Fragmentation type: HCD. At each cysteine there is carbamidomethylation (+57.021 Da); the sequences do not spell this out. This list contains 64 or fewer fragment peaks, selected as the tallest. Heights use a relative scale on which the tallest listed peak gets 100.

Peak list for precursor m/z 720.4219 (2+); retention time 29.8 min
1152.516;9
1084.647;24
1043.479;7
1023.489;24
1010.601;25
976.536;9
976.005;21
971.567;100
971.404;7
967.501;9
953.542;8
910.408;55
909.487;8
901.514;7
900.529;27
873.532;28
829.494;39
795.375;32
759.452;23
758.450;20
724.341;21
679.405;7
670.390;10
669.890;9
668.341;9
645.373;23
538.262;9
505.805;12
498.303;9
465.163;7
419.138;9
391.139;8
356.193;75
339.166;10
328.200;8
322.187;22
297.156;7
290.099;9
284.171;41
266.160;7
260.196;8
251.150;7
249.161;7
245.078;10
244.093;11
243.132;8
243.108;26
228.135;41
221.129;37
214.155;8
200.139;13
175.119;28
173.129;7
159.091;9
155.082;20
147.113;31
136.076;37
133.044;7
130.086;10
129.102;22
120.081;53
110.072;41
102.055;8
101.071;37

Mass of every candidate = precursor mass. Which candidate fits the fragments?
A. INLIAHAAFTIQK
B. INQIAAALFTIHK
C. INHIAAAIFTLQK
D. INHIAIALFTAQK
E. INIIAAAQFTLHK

B fits best.

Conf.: confident
What each peak is: 101.071: immonium Q; 110.072: immonium H; 120.081: immonium F; 129.102: y1-H2O; 130.086: y1-NH3; 147.113: y1; 200.139: a2; 228.135: b2; 243.108: NQ internal; 251.150: IH internal; 266.160: y2-H2O; 284.171: y2; 328.200: a3; 339.166: b3-NH3; 356.193: b3; 498.303: y4; 645.373: y5; 758.450: y6; 829.494: y7; 900.529: y8; 971.567: y9; 1084.647: y10